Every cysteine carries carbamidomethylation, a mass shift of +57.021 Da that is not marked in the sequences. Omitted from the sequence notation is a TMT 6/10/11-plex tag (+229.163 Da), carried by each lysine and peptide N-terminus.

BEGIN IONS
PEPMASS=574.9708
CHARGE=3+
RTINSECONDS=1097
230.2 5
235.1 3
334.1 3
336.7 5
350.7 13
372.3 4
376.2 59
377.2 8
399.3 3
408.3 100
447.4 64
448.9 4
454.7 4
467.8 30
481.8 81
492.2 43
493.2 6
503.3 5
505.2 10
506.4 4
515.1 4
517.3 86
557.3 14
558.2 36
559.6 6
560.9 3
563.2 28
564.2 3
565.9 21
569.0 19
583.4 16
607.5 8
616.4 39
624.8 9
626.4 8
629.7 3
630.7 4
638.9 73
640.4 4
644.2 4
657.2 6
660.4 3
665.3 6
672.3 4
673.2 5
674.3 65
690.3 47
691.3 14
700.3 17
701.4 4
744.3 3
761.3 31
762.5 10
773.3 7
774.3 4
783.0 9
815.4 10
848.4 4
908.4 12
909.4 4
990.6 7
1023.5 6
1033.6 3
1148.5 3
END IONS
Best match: FDAHDFADQAK (99%)
Modified residues: only the fixed ones; Formula: C72[13C]8H117N17[15N]2O23; Calculated monoisotopic mass: 1721.8779 Da; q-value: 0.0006; Source protein: UDP-N-acetylmuramoyl-tripeptide--D-alanyl-D-alanine ligase (murF, P11880); Protein's organism: Escherichia coli; Measured neutral mass: 1721.891 Da; Order not fixed by the main ion series: F1-D2
Assignments:
- y(1), 376.2
- y(2), 447.4
- y(4), 690.3
- y(5), 761.3
- y(6), 908.4
- y(6)^2, 454.7
- y(7), 1023.5
- y(9)^2, 616.4
- b(2), 492.2
- b(3), 563.2
- b(4), 700.3
- b(4)^2, 350.7
- b(5), 815.4
- b(5)^2, 408.3
- b(6)^2, 481.8
- b(7), 1033.6
- b(7)^2, 517.3
- b(8), 1148.5
- b(9)^2, 638.9
- y(3)-H2O, 557.3
- y(5)-NH3, 744.3
- b(8)-H2O^2, 565.9
- prec-H2O^3, 569.0
- b(2) M+1, 493.2
- b(3) M+1, 564.2
- y(4) M+1, 691.3
- b(4) M+1, 701.4
- y(5) M+1, 762.5
- y(6) M+1, 909.4

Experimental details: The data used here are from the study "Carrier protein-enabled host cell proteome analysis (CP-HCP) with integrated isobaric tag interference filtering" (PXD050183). The sample material stems from Escherichia coli. Experimental condition: strain: DH5-alpha; material: cell lysate digest; medium: LB broth. The proteins underwent trypsin digestion. MS/MS on Orbitrap Fusion, fragmentation by CID. Fragment masses are of low resolution, good to about 0.5 m/z.